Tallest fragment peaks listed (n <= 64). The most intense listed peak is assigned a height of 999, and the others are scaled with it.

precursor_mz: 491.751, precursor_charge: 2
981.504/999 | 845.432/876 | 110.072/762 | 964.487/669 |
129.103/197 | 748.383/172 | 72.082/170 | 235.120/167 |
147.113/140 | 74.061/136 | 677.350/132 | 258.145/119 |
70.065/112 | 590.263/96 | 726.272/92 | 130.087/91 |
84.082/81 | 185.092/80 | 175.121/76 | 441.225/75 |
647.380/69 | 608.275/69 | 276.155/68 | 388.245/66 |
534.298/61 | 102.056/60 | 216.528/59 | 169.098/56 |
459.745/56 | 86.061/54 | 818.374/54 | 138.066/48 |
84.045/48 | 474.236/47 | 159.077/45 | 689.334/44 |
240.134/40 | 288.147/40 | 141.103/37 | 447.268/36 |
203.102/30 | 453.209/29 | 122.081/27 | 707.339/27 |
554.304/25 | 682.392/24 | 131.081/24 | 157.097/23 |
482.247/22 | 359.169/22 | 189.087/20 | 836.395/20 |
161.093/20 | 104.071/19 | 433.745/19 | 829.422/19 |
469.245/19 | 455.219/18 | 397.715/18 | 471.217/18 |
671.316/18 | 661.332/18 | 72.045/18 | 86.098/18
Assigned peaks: y1 147.113; y2 276.155; y6 677.350; y7 748.383; y8 845.432; b2 235.120; b6 608.275; b7 707.339; b8 836.395; y1-H2O 129.103; y1-NH3 130.087; y2-H2O 258.145; b3-H2O 288.147; b6-H2O 590.263; b7-H2O 689.334; b8-H2O 818.374; int(AS-CO) 131.081; int(PA-CO) 141.103; int(AS) 159.077; int(PA) 169.098; int(PASNT) 471.217; immonium P 70.065; immonium V 72.082; immonium T 74.061; immonium E-H2O 84.045; immonium K-NH3 84.082; immonium E 102.056; immonium H 110.072
Peptide call: HPASNTVEK (99%)
PTMs: none; Calculated mass: 981.4880 Da; Bonds covered: 6 of 8

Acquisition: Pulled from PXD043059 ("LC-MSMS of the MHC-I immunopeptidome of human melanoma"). Sample source (organism): Homo sapiens. Sample conditions: extract: MHC class I immunoprecipitated peptides. Keep in mind that nobody digested this sample with a protease before measuring it. MS/MS acquired on orbitrap.